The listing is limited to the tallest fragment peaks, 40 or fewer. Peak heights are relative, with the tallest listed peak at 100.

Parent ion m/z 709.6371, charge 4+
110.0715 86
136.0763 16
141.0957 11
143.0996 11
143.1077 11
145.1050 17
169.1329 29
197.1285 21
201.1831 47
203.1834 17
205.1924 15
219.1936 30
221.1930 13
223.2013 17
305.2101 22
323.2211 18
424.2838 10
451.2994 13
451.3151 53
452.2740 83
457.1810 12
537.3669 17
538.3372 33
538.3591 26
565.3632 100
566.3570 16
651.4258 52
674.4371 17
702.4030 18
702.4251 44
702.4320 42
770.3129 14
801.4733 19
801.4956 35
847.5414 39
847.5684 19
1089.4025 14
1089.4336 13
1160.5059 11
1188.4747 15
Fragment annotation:
110.0715	immonium H
169.1329	internal-VP-CO
197.1285	internal-VP
424.2838	y5 2+
451.3151	y1
452.2740	b1
457.1810	internal-FDGH
537.3669	a2
538.3591	y2
565.3632	b2
651.4258	y3
674.4371	a3
702.4251	b3
801.4956	b4
847.5684	y5
Suggested sequence: [+304.2054]-FLHVPDTFDGHFDGVPVLSK[+304.2054], probability 0.90
Modified residues: an iTRAQ 8-plex tag on the N-terminus and an iTRAQ 8-plex tag on K20; Formula: C119[13C]14H199N31[15N]2O35; Calculated mass: 2834.5217 Da; Mass error: -0.8 ppm; Share of listed intensity explained: 55%; From protein: Inter-alpha-trypsin inhibitor heavy chain 2 (ITIH2, A0ABI7Y5K4); Taxon: Felis catus; Order not fixed by the main ion series: P5-V15, P16-V17

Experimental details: Organism: Felis catus. Sample conditions: time: 7 days post-infection. The protein sample was treated with trypsin for digestion. Which instrument? TripleTOF 5600.